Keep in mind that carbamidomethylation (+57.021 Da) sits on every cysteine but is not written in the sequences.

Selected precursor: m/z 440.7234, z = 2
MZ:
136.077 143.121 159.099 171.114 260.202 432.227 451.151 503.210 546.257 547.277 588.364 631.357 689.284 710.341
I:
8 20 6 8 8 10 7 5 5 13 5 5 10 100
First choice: GIYDGDLK (90%)
Chemical formula: C39H61N9O14; Calculated monoisotopic mass: 879.4338 Da; Share of listed intensity explained: 65%; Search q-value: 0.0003; Organism: Mus musculus; Order not fixed by the main ion series: G1-I2, D4-D6, L7-K8
What each peak is: 136.077 immonium Y | 171.114 b2 | 260.202 y2 | 547.277 y5 | 710.341 y6

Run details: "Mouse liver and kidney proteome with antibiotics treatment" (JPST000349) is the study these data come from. Derived from Mus musculus. Cleavage enzyme: trypsin. The data come from TripleTOF 5600.